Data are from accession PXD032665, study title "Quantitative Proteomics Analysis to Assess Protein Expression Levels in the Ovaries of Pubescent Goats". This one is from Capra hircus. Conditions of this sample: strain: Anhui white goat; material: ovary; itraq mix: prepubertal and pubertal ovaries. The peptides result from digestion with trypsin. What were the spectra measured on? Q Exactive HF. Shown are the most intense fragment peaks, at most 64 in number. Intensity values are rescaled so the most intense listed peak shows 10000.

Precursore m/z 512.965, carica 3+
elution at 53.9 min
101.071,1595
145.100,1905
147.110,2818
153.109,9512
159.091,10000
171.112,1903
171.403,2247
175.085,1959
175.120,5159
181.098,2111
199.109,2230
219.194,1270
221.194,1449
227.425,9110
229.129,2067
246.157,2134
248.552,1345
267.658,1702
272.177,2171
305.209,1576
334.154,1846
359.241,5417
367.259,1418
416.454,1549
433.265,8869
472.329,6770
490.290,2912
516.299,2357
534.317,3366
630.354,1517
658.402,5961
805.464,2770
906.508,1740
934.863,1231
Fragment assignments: Q immonium (101.071), W immonium (159.091), internal TP-CO (171.112), y1 (175.120), internal TP-H2O (181.098), internal TP (199.109), y2-NH3 (229.129), y2 (246.157), internal FW (334.154), y3 (359.241), b1 (433.265), y4 (472.329), b2-H2O (516.299), b2 (534.317), y5 (658.402), y6 (805.464), y7 (906.508)
ID: [iTRAQ8plex]-QTPTFWILAR 0.99
PTMs: an iTRAQ 8-plex tag on the N-terminus | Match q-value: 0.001 | Stretches of unproven order: none